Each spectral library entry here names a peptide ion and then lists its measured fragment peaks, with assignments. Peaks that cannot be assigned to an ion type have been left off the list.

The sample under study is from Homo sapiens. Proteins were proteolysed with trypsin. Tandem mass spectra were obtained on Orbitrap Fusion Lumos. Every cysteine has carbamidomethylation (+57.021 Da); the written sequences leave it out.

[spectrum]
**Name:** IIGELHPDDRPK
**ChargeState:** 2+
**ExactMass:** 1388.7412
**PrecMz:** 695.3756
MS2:
129.102 : 13% (y1-H2O+)
147.112 : 9% (y1+)
199.180 : 30% (a2+)
227.175 : 13% (b2+)
251.149 : 8% (LH internal)
300.155 : 13% (IGE internal)
385.244 : 8% (a4+)
400.266 : 13% (y3+)
413.239 : 19% (b4+)
432.719 : 15% (y7++)
515.293 : 31% (y4+)
582.292 : 20% (y10++)
635.387 : 16% (a6+)
638.837 : 11% (y11++)
663.381 : 18% (b6+)
727.373 : 100% (y6+)
864.432 : 38% (y7+)
977.515 : 16% (y8+)
1163.579 : 36% (y10+)
Chance of being right: 0.99

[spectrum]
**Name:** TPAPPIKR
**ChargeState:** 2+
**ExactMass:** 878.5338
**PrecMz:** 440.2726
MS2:
141.102 : 14% (PA-CO internal)
169.097 : 13% (PA internal)
171.112 : 28% (a2+)
175.118 : 39% (y1+)
199.107 : 34% (b2+)
252.134 : 13% (b3-H2O+)
270.145 : 23% (b3+)
305.705 : 77% (y5++)
389.750 : 19% (y7++)
416.298 : 17% (y3+)
513.350 : 41% (y4+)
610.403 : 100% (y5+)
681.439 : 46% (y6+)
778.490 : 11% (y7+)
Chance of being right: 0.99